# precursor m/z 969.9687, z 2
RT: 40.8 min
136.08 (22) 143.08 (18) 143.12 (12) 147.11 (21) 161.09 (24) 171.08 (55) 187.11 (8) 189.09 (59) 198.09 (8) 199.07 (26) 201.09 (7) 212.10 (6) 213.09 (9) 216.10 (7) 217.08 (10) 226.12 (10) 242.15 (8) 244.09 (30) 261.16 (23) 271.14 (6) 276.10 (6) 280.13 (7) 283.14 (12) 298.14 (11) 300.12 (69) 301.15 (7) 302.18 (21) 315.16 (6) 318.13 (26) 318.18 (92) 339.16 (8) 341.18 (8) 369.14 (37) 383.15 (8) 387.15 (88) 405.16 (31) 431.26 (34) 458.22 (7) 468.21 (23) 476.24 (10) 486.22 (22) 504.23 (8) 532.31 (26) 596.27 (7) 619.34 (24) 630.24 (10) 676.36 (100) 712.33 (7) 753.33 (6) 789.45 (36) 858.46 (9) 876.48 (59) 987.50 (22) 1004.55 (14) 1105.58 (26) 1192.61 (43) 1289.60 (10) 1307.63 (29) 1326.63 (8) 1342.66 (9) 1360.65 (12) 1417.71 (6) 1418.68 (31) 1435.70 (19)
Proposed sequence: STESVQDSTQSLGSTIGNK [very strong, 99%]
Modifications: none
Elemental formula: C77H131N23O35
Error: +2.6 ppm
Share of listed intensity explained: 77%
Neutral mass: 1937.923 Da
Order not shown by the fragments: S1-T2
Peaks accounted for: 147.11 is y1 | 161.09 is a2 | 171.08 is b2-H2O | 187.11 is internal-SV | 189.09 is b2 | 198.09 is internal-QS-H2O | 199.07 is internal-ES-H2O | 216.10 is internal-QS | 217.08 is internal-ES | 244.09 is internal-QD | 261.16 is y2 | 300.12 is b3-H2O | 301.15 is y3-NH3 | 318.13 is b3 | 318.18 is y3 | 387.15 is b4-H2O | 405.16 is b4 | 431.26 is y4 | 476.24 is a5 | 486.22 is b5-H2O | 504.23 is b5 | 532.31 is y5 | 619.34 is y6 | 676.36 is y7 | 789.45 is y8 | 858.46 is y9-H2O | 876.48 is y9 | 987.50 is y10-NH3 | 1004.55 is y10 | 1105.58 is y11 | 1192.61 is y12 | 1307.63 is y13 | 1417.71 is y14-H2O | 1418.68 is y14-NH3 | 1435.70 is y14

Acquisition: The sample analysed here came from Arabidopsis thaliana. Heat-stable protein fraction (95 °C, 10 min); filter-aided urea digestion with trypsin/Lys-C; C18 desalting; nanoLC on a PepMap C18 25 cm column with a 120 min gradient; Q Exactive HF, data-dependent top-10 positive-mode acquisition. Sample conditions: strain: Col-0; genotype: wild type; extract: heat-stable protein fraction. Protein cleavage by trypsin. Instrument: Q Exactive HF (fragmentation by HCD).